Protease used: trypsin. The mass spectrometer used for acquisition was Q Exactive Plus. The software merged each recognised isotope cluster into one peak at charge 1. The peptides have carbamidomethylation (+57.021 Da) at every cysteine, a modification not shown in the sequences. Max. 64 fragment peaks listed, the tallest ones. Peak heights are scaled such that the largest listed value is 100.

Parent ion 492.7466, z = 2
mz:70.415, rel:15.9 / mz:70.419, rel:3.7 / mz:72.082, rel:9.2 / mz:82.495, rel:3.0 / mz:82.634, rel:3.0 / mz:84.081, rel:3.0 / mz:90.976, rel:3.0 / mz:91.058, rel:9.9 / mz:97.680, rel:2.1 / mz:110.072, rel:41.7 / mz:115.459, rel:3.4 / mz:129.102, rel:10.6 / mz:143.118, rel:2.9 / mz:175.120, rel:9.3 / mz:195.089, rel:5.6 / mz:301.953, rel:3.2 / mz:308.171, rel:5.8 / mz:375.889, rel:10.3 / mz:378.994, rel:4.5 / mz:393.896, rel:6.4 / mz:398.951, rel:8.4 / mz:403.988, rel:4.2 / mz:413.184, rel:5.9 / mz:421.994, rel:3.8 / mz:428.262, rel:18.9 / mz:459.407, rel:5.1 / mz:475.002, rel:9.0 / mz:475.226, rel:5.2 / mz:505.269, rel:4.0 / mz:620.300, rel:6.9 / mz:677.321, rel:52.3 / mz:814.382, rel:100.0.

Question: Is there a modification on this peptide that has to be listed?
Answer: The answer is no.

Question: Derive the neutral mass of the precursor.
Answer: 983.479 Da = 2 × (m/z − 1.00728).

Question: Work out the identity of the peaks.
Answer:
| m/z | ion |
|---|---|
| 814.382 | y8+ |
| 677.321 | y7+ |
| 110.072 | H immonium |
| 175.120 | y1+ |
| 72.082 | V immonium |
| 620.300 | y6+ |
| 308.171 | b3+ |
| 195.089 | int(HG) |
| 505.269 | y5+ |
| 143.118 | a2+ |

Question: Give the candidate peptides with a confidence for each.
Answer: AVHGDSSGVR (0.99)

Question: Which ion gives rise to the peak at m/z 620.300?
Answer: Peak m/z 620.300 -> y6+: the last 6 residues (DSSGVR), charge 1+.

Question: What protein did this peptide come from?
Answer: Fructokinase (mak, A0AAW6S657), residues 284 to 293; it is shared, with other genes numbering 5.

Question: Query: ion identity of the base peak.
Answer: That peak, m/z 814.382, is y8+: the last 8 residues (HGDSSGVR), charge 1+.